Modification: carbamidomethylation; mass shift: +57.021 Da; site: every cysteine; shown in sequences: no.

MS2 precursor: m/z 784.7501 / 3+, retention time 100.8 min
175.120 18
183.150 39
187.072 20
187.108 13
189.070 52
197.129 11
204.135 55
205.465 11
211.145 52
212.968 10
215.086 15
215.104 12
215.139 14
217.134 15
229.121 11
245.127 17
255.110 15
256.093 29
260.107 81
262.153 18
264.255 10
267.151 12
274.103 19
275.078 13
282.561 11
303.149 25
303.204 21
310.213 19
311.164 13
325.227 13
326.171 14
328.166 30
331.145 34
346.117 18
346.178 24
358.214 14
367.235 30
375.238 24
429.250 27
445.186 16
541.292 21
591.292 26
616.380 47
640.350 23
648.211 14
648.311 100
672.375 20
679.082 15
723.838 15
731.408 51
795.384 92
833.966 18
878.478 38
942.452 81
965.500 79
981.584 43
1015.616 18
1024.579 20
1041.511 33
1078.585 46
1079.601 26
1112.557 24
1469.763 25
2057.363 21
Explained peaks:
y(2) +GK: 204.135
y(3) +V: 303.204
y(6) +GCA: 591.292
y(7) +G: 648.311
y(8) +F: 795.384
y(9) +F: 942.452
y(11) +AV: 1112.557
y(14) +PLF: 1469.763
b(2) +GM: 189.070
b(3) +A: 260.107
b(4) +A: 331.145
b(7) +PLV: 640.350
y(2)-NH3: 187.108
a(4): 303.149
PLV internal: 310.213
GGCA internal: 346.117
PLF internal: 358.214
PLVG internal: 367.235
PLFA internal: 429.250
ID: GMAAPLVGVSPLFAVFFGGCAVGK (99%)
Modifications: only the fixed ones; Formula: C110H170N26O27S2; Backbone bonds with an ion: 12 of 23; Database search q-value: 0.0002; Measured neutral mass: 2351.228 Da; Order taken from the database: G1-M2, P5-V7, G8-S10, P11-F13, A14-V15, G19-A21, G23-K24

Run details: The proteins were cleaved with trypsin. Note that fragmentation was by HCD.